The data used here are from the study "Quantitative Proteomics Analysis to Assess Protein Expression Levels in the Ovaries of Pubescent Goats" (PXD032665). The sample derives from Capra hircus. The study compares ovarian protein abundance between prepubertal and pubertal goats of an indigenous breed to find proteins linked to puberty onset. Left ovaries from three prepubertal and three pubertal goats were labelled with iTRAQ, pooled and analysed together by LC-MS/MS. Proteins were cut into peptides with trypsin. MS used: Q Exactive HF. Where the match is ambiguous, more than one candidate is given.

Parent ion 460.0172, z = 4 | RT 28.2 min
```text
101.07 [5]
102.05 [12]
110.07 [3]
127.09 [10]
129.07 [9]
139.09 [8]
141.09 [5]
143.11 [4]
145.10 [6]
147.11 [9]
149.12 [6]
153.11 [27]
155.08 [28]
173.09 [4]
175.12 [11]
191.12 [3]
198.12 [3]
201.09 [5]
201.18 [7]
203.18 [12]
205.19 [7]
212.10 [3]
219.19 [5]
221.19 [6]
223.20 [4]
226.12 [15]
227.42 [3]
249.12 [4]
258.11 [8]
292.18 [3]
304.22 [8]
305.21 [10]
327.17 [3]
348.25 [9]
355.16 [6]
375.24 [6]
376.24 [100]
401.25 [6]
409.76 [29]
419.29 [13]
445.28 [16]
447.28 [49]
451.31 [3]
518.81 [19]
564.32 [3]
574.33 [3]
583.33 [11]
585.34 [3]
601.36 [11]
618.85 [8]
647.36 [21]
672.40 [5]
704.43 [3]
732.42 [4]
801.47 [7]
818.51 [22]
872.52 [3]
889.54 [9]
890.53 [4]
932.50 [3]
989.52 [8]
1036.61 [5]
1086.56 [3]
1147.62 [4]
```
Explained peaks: {"175.12": "y1 +R", "818.51": "y4 +PNK[iTRAQ8plex]", "409.76": "y4++", "889.54": "y5 +A", "445.28": "y5++", "1036.61": "y6 +F", "518.81": "y6++", "583.33": "y7++ +E", "618.85": "y8++ +A", "647.36": "y9++ +G", "376.24": "b1 +[iTRAQ8plex]-A", "447.28": "b2 +A", "601.36": "b4 +PG", "672.40": "b5 +A", "704.43": "y3-NH3", "801.47": "y4-NH3", "401.25": "y4-NH3++", "872.52": "y5-NH3", "574.33": "y7-H2O++", "348.25": "a1", "419.29": "a2", "101.07": "GA-CO internal", "127.09": "PG-CO internal", "129.07": "GA internal", "155.08": "PG internal", "173.09": "AE-CO internal", "201.09": "AE internal", "212.10": "PN internal", "226.12": "APG internal", "258.11": "GAE internal", "355.16": "PGAE internal", "102.05": "immonium E"}
Putative IDs:
1) [iTRAQ8plex]-AAPGAEFAPNK[iTRAQ8plex]R, probability 0.99
Modified residues: an iTRAQ 8-plex tag on the N-terminus and an iTRAQ 8-plex tag on K11 | Formula: C68[13C]14H133N23[15N]2O22 | Calculated mass: 1836.0467 Da | Precursor mass error: -3.8 ppm | Intensity explained: 71% | Cleavages seen: 9 of 11 | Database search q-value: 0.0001 | Residues the ladder does not order: P9-K11